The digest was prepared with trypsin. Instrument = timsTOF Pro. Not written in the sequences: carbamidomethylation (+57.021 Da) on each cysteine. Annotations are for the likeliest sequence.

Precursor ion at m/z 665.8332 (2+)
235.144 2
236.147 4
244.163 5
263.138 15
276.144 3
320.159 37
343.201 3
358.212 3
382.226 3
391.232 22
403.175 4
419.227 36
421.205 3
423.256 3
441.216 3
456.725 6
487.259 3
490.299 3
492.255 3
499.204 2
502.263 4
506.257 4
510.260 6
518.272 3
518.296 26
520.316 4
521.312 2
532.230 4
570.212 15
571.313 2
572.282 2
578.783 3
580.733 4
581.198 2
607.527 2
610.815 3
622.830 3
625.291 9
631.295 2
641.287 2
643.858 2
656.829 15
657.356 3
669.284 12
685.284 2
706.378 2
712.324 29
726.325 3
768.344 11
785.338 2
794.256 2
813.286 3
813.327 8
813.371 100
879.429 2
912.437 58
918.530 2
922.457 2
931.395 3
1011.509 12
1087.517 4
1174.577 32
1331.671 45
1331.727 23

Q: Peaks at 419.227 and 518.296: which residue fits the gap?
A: The step is 99.069; valine (V) has residue mass 99.068 and matches it.

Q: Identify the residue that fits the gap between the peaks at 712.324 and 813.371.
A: It works out to 101.047, which fits threonine (T) (residue mass 101.048).

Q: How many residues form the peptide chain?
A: The peptide is 12 residues long.

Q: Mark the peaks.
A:
244.163,y2 +PK
510.260,y4 +EH
625.291,y5 +D
712.324,y6 +S
813.371,y7 +T
912.437,y8 +V
456.725,y8^2+
1011.509,y9 +V
506.257,y9^2+
1174.577,y10 +Y
320.159,b3 +GVY
419.227,b4 +V
518.296,b5 +V
706.378,b7 +TS
492.255,y4-H2O
578.783,y10-H2O^2+
391.232,a4
490.299,a5
656.829,parent-H2O^2+
235.144,internal-VY-CO
263.138,internal-VY

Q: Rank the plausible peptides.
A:
1. GVYVVTSDEHPK [99%]